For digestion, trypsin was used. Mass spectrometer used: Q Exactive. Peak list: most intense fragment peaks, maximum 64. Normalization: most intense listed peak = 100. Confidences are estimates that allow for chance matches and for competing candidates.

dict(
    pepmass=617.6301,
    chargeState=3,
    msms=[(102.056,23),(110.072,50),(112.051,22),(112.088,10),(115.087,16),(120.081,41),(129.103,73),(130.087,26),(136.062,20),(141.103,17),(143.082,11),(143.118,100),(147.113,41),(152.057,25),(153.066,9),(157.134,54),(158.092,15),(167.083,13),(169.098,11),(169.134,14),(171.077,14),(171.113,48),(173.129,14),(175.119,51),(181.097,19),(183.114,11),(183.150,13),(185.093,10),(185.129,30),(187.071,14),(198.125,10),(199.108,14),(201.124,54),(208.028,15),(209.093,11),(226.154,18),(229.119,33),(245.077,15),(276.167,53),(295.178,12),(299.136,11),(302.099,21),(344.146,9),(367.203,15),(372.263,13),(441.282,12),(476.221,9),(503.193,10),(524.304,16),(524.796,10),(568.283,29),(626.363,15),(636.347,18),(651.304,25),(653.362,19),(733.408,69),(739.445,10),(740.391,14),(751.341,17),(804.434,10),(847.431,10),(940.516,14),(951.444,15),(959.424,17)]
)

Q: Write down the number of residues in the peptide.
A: 17 residues long.

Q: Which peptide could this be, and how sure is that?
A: AVVEDEGISLSPDS(+79.97)PKK
Confidence: 0.99
Also possible: none close

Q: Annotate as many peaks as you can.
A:
mz,ion
147.113,y1 +K
372.263,y3 +PK
751.341,y6 +PDS(+79.97)
171.113,b2 +AV
129.103,y1-H2O
130.087,y1-NH3
441.282,y4-H3PO4
653.362,y6-H3PO4
740.391,y7-H3PO4
940.516,y9-H3PO4
143.118,a2
302.099,internal DEG
344.146,internal VED
102.056,imm E

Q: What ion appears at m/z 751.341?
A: The ion y6 gives the peak at m/z 751.341; it corresponds to the last 6 residues (PDSPKK), charge 1+.

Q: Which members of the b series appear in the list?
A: b2.